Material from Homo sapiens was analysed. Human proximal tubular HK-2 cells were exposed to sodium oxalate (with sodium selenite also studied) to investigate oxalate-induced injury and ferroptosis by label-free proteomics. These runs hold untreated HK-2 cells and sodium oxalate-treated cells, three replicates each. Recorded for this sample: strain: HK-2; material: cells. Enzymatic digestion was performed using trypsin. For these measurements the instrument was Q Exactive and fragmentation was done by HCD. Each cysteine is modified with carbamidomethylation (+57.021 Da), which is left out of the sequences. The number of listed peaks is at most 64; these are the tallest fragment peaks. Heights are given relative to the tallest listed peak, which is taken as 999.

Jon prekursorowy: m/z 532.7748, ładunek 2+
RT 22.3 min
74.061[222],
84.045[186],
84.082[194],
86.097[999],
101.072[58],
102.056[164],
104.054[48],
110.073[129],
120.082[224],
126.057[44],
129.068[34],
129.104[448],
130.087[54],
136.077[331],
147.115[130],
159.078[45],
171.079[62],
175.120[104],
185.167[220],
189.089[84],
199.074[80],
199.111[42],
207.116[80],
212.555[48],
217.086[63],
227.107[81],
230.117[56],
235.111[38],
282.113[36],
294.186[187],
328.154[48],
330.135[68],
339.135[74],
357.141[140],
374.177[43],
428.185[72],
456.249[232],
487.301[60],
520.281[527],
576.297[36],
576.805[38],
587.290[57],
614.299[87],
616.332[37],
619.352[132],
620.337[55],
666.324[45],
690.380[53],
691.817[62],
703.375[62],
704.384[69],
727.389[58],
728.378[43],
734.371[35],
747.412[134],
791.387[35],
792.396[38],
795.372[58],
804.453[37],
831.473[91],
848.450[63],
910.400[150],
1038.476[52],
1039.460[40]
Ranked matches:
1) ESTGAVPEFK (0.99)
Modifications: none; Chemical formula: C47H73N11O17; Calculated monoisotopic mass: 1063.5186 Da; Share of listed intensity explained: 44%; Backbone bonds with an ion: 7 of 9; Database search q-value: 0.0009; Precursor neutral mass: 1063.535 Da; Specificity: one end was not made by the enzyme
Marked peaks:
y4: 520.281
y1-H2O: 129.104
imm. F: 120.082
imm. T: 74.061
imm. K-NH3: 84.082
y2: 294.186
imm. E-H2O: 84.045
a1: 102.056
b4-H2O: 357.141
y7: 747.412
y5: 619.352
y1: 147.115
a2: 189.089
b2-H2O: 199.074
b5-H2O: 428.185
b2: 217.086
y8: 848.450
TGA internal: 230.117
y1-NH3: 130.087
y6: 690.380
PEF internal: 374.177